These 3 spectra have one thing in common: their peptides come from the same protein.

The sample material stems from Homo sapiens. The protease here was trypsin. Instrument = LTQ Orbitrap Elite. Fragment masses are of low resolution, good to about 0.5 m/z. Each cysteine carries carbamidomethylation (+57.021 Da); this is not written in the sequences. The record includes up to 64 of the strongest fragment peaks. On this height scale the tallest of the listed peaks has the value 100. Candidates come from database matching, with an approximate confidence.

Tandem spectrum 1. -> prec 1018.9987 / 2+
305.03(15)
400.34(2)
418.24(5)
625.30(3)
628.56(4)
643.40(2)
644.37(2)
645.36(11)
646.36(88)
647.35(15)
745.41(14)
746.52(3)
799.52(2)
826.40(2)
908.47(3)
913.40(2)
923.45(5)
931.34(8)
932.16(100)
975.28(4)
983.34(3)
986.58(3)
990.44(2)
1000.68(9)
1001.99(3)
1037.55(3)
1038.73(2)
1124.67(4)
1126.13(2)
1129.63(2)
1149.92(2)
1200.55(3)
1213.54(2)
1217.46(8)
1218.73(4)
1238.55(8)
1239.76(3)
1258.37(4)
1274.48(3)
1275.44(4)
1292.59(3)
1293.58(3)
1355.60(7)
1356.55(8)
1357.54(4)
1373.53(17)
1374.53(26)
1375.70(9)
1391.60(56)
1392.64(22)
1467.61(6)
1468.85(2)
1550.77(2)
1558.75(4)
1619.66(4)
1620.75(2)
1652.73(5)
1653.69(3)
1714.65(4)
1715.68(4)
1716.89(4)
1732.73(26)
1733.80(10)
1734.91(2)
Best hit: SSPLGQNDNSEYVPMLPGK[+4.0251]
Estimated probability: 99%
Not ruled out: none
Fragment matches:
305.03(15) y3
400.34(2) unknown
418.24(5) y4
625.30(3) unknown
628.56(4) unknown
643.40(2) unknown
644.37(2) unknown
645.36(11) unknown
646.36(88) y6
647.35(15) y6 isotope
745.41(14) y7
746.52(3) y7 isotope
799.52(2) unknown
826.40(2) unknown
908.47(3) y8
913.40(2) b9
923.45(5) unknown
931.34(8) unknown
932.16(100) y17++
975.28(4) unknown
983.34(3) b10-NH3
986.58(3) unknown
990.44(2) unknown
1000.68(9) unknown
1001.99(3) unknown
1037.55(3) y9
1038.73(2) y9 isotope
1124.67(4) y10
1126.13(2) unknown
1129.63(2) unknown
1149.92(2) unknown
1200.55(3) unknown
1213.54(2) unknown
1217.46(8) unknown
1218.73(4) unknown
1238.55(8) y11
1239.76(3) unknown
1258.37(4) unknown
1274.48(3) b12-H2O
1275.44(4) b12-NH3
1292.59(3) b12
1293.58(3) b12 isotope
1355.60(7) unknown
1356.55(8) unknown
1357.54(4) unknown
1373.53(17) b13-H2O
1374.53(26) b13-NH3
1375.70(9) b13-NH3 isotope
1391.60(56) b13
1392.64(22) b13 isotope
1467.61(6) y13
1468.85(2) unknown
1550.77(2) unknown
1558.75(4) unknown
1619.66(4) b15
1620.75(2) b15 isotope
1652.73(5) y15
1653.69(3) y15 isotope
1714.65(4) b16-H2O
1715.68(4) unknown
1716.89(4) unknown
1732.73(26) b16
1733.80(10) b16 isotope
1734.91(2) unknown

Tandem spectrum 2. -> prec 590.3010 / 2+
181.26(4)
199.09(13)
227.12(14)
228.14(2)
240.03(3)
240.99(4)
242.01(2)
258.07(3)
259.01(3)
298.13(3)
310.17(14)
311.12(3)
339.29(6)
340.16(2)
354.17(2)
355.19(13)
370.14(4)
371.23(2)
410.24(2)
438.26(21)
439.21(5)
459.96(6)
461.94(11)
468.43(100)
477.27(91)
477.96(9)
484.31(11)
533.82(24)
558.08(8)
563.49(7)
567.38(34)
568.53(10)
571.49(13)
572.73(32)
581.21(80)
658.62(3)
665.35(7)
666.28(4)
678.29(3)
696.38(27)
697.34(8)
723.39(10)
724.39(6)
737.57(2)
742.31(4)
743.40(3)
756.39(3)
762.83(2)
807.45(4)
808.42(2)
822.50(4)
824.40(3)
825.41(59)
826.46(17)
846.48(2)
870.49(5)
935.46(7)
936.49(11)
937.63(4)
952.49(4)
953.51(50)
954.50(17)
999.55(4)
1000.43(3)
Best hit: LLQEEEQER[+6.0201]
Estimated probability: 99%
Not ruled out: none
Fragment matches:
181.26(4) y1
199.09(13) a2
227.12(14) b2
228.14(2) unknown
240.03(3) unknown
240.99(4) unknown
242.01(2) unknown
258.07(3) unknown
259.01(3) unknown
298.13(3) unknown
310.17(14) y2
311.12(3) unknown
339.29(6) unknown
340.16(2) unknown
354.17(2) unknown
355.19(13) b3
370.14(4) unknown
371.23(2) unknown
410.24(2) unknown
438.26(21) y3
439.21(5) y3 isotope
459.96(6) unknown
461.94(11) unknown
468.43(100) y7-H2O++
477.27(91) y7++
477.96(9) unknown
484.31(11) b4
533.82(24) y8++
558.08(8) unknown
563.49(7) unknown
567.38(34) y4
568.53(10) y4 isotope
571.49(13) unknown
572.73(32) unknown
581.21(80) precursor-H2O++
658.62(3) unknown
665.35(7) unknown
666.28(4) unknown
678.29(3) y5-H2O
696.38(27) y5
697.34(8) y5 isotope
723.39(10) unknown
724.39(6) unknown
737.57(2) unknown
742.31(4) b6
743.40(3) unknown
756.39(3) unknown
762.83(2) unknown
807.45(4) y6-H2O
808.42(2) unknown
822.50(4) unknown
824.40(3) unknown
825.41(59) y6
826.46(17) y6 isotope
846.48(2) unknown
870.49(5) b7
935.46(7) y7-H2O
936.49(11) y7-NH3
937.63(4) y7-NH3 isotope
952.49(4) unknown
953.51(50) y7
954.50(17) y7 isotope
999.55(4) b8
1000.43(3) b8 isotope

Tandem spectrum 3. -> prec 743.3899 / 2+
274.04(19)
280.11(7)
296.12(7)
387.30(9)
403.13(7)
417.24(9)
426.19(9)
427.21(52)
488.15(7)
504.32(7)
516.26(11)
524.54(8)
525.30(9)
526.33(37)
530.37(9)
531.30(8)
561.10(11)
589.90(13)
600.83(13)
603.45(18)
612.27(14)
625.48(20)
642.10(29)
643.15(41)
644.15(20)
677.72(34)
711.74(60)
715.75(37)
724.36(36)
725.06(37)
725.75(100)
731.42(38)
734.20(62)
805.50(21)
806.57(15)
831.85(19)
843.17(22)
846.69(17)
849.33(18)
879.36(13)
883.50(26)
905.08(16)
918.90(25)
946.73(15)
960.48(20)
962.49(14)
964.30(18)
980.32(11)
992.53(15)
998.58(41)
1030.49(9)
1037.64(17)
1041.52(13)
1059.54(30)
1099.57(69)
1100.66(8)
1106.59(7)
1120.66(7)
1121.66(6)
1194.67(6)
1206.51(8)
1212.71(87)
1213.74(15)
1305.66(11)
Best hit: LCLTDEEVVFVR[+6.0201]
Estimated probability: 99%
Not ruled out: none
Fragment matches:
274.04(19) b2
280.11(7) y2
296.12(7) unknown
387.30(9) b3
403.13(7) unknown
417.24(9) unknown
426.19(9) unknown
427.21(52) y3
488.15(7) b4
504.32(7) unknown
516.26(11) unknown
524.54(8) unknown
525.30(9) unknown
526.33(37) y4
530.37(9) unknown
531.30(8) unknown
561.10(11) unknown
589.90(13) unknown
600.83(13) unknown
603.45(18) b5
612.27(14) unknown
625.48(20) y5
642.10(29) unknown
643.15(41) unknown
644.15(20) unknown
677.72(34) unknown
711.74(60) unknown
715.75(37) unknown
724.36(36) unknown
725.06(37) unknown
725.75(100) unknown
731.42(38) unknown
734.20(62) precursor-H2O++
805.50(21) unknown
806.57(15) unknown
831.85(19) unknown
843.17(22) unknown
846.69(17) unknown
849.33(18) unknown
879.36(13) unknown
883.50(26) y7
905.08(16) unknown
918.90(25) unknown
946.73(15) unknown
960.48(20) b8
962.49(14) unknown
964.30(18) unknown
980.32(11) unknown
992.53(15) unknown
998.58(41) y8
1030.49(9) unknown
1037.64(17) unknown
1041.52(13) b9-H2O
1059.54(30) b9
1099.57(69) y9
1100.66(8) y9 isotope
1106.59(7) unknown
1120.66(7) unknown
1121.66(6) unknown
1194.67(6) y10-H2O
1206.51(8) b10
1212.71(87) y10
1213.74(15) y10 isotope
1305.66(11) b11

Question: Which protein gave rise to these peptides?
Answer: Insulin receptor substrate 4 (IRS4, O14654).

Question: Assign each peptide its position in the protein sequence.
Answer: LCLTDEEVVFVR (256-267), SSPLGQNDNSEYVPMLPGK (817-835), LLQEEEQER (1074-1082).

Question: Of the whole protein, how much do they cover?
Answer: The peptides include 40 of the 1257 residues of the protein (3%).